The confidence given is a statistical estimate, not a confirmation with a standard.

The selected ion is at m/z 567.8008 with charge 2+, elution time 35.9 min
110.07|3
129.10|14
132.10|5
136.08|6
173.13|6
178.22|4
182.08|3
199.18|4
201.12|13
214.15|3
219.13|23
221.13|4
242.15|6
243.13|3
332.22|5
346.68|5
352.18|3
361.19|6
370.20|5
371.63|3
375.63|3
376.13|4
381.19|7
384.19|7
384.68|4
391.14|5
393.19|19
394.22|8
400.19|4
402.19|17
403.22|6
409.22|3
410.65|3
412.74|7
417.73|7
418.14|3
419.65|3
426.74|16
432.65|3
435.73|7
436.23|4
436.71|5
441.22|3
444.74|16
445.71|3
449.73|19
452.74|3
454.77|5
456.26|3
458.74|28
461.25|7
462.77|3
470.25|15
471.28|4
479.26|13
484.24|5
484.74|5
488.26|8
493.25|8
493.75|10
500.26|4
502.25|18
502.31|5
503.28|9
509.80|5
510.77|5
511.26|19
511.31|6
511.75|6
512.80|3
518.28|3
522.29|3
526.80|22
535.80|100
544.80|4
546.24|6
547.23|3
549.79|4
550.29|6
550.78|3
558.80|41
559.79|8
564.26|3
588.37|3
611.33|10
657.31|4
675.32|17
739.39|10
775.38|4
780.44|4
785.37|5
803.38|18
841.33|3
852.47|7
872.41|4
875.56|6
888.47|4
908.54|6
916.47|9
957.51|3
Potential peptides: {"ENRM[+15.9949]KQLSL": "firm, 99%"}
Mods: oxidation on M4; Elemental formula: C46H83N15O16S; Mass error: +0.7 ppm; Explained intensity: 50%; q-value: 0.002; Protein: SH3 domain-binding protein 5 (SH3BP5, O60239); Position in protein: 428-436; Measured neutral mass: 1133.587 Da
Matched peaks: {"y1+ +L": 132.10, "y2+ +S": 219.13, "y3+ +L": 332.22, "y5+ +KQ": 588.37, "y8++ +NRM[+15.9949]": 503.28, "b3+ +ENR": 400.19, "b4+ +M[+15.9949]": 547.23, "b5+ +K": 675.32, "b6+ +Q": 803.38, "b6++": 402.19, "b7+ +L": 916.47, "b7++": 458.74, "b8++ +S": 502.25, "y2-H2O+": 201.12, "y8-CH4SO++": 471.28, "b5-CH4SO+": 611.33, "b5-H2O+": 657.31, "b6-CH4SO+": 739.39, "b6-H2O+": 785.37, "b6-H2O++": 393.19, "b7-CH4SO+": 852.47, "b7-H2O++": 449.73, "b8-H2O++": 493.25, "a7+": 888.47, "precursor-CH4SO++": 535.80, "precursor-H2O++": 558.80, "b8-H2O++ 13C": 493.75}

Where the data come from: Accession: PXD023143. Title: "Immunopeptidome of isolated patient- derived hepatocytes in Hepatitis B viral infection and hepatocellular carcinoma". Derived from Homo sapiens. Experimental condition: extract: HLA-I bound peptides (immunoprecipitation). Protease treatment was omitted before the peptides were measured. Acquired on Orbitrap Fusion Lumos with HCD.